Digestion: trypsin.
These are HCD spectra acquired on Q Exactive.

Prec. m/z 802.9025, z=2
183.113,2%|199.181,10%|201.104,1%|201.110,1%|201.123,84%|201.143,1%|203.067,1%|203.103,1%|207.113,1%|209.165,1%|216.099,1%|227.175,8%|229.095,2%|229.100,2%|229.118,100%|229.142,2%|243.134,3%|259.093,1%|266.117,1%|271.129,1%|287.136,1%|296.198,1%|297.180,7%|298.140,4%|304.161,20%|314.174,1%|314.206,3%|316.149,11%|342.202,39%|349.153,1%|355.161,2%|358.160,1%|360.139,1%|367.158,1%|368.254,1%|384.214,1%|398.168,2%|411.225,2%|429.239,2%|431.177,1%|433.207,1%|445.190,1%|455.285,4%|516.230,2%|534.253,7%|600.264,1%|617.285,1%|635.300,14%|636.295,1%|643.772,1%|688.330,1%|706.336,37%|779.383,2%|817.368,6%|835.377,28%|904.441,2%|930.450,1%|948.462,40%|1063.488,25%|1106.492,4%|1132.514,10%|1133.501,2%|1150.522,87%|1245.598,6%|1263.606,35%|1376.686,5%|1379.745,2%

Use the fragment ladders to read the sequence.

The precursor ion (m/z 802.9025, charge 2+) has a neutral mass of 1603.790 Da.

y ladder, read from the C-terminal end, beginning with water plus a proton (19.018):
y2 304.161: +285.143 = a gap that may be E + R, or V + W (this step gives no order)
y3 433.207: +129.046 = E
y4 534.253: +101.046 = T
y5 635.300: +101.047 = T
y6 706.336: +71.036 = A
y7 835.377: +129.041 = E
y8 948.462: +113.085 = L/I
y9 1063.488: +115.026 = D
y10 1150.522: +87.034 = S
y11 1263.606: +113.084 = L/I
y12 1376.686: +113.080 = L/I
Gap from the last y ion to MH+: 228.11 = a gap that may be D + L/I, or E + V, or M + P (this step gives no order)

Starting from a proton (1.007), the b series reads from the N-terminus:
b2 229.118: +228.111 = a gap that may be D + L/I, or E + V, or M + P (this step gives no order)
b3 342.202: +113.084 = L/I
b4 455.285: +113.083 = L/I

These steps get as far as <gap 228.111>LLSDLEATTE<gap 285.143>, leaving the gaps open. L = Leu or Ile.

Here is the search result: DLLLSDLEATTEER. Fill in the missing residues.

Gap 228.111 -> DL (228.111)
Gap 285.143 -> ER (285.144)
Calculated mass 1603.794 Da; observed 1603.790 Da.

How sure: firm, 99%
Labelled peaks: 229.118 [b2]; 1150.522 [y10]; 201.123 [a2]; 948.462 [y8]; 342.202 [b3]; 706.336 [y6]; 1263.606 [y11]; 835.377 [y7]; 1063.488 [y9]; 304.161 [y2]; 635.300 [y5]; 316.149 [int(LSD)]; 1132.514 [y10-H2O]; 199.181 [int(LL-CO)]; 227.175 [int(LL)]; 534.253 [y4]; 1245.598 [y11-H2O]; 817.368 [y7-H2O]; 1376.686 [y12]; 298.140 [int(LSD-H2O)]; 455.285 [b4]; 243.134 [int(LE)]; 314.206 [a3]; 1133.501 [y10-NH3]; 433.207 [y3]; 617.285 [y5-H2O]; 287.136 [y2-NH3]; 358.160 [int(DLE)]; 930.450 [y8-H2O]; 259.093 [int(EE)]; 203.067 [int(SD)]; 360.139 [int(TEE)]; 688.330 [y6-H2O]; 445.190 [int(SDLE)]; 203.103 [int(TT)]